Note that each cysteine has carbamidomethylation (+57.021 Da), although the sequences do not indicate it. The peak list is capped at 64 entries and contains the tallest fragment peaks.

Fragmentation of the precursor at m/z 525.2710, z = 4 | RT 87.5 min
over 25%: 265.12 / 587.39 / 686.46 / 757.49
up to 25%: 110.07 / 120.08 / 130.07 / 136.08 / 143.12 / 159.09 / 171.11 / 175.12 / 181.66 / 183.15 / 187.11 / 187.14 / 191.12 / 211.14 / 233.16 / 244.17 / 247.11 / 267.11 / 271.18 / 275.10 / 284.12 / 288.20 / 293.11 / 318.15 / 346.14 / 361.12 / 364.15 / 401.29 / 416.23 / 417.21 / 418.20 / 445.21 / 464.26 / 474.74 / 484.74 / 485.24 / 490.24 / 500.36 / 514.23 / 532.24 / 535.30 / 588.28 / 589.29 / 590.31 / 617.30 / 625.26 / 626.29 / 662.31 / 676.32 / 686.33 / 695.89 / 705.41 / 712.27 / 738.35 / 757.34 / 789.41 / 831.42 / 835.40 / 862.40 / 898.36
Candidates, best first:
- AAHLAAIGAAPDAHGFAAFYR | 0.90
PTMs: none
Formula: C97H140N28O25
Monoisotopic mass: 2097.0544 Da
Mass error: +0.2 ppm
Share of listed intensity explained: 12%
Backbone bonds with an ion: 8 of 20
Source protein: Uncharacterized protein Rv0897c (Rv0897c, P9WKP7)
Position in protein: 113-133
Protein's organism: Mycobacterium tuberculosis
Measured neutral mass: 2097.055 Da
Order taken from the database: A1-A5, I7-G8, P11-A13, G15-A18, F19-Y20
Peak annotations: 175.12 is y1, 485.24 is y3, 831.42 is y7, 484.74 is y8++, 626.29 is y11++, 464.26 is b5, 535.30 is b6, 705.41 is b8, 617.30 is y11-H2O++, 110.07 is H immonium, 120.08 is F immonium, 136.08 is Y immonium

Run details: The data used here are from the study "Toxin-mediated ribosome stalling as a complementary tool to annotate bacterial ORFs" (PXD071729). This one is from Mycobacterium tuberculosis H37Rv. Proteins were digested with trypsin. Spectra were acquired on Orbitrap Eclipse.